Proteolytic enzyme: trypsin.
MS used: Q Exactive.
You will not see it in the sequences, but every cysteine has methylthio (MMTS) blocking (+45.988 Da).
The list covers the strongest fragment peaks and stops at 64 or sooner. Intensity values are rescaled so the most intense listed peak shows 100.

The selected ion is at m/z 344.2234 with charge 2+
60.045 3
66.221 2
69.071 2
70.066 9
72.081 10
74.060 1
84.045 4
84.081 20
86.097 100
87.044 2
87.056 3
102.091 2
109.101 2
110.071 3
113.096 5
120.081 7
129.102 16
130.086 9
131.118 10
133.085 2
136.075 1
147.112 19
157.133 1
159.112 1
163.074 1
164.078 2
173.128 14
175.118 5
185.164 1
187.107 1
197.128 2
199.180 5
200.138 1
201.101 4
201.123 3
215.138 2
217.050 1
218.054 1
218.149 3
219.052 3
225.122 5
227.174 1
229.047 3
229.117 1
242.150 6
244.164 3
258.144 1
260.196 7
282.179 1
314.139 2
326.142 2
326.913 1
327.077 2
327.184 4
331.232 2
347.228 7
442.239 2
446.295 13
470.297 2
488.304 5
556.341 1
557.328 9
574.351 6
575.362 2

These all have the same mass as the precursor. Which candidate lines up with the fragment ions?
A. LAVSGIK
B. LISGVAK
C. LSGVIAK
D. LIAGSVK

C - LSGVIAK. Series b and y, matched ions: 3 for A, 5 for B, 8 for C and 3 for D.

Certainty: 0.98
Matched peaks: {"y1": 147.112, "y2": 218.149, "y3": 331.232, "y5++": 244.164, "y6": 574.351, "b2": 201.123, "b3": 258.144, "b5": 470.297, "y1-H2O": 129.102, "y1-NH3": 130.086, "y2-H2O": 200.138, "y6-H2O": 556.341, "y6-NH3": 557.328, "a2": 173.128, "immonium S": 60.045, "immonium V": 72.081, "immonium K-NH3": 84.081, "immonium L/I": 86.097}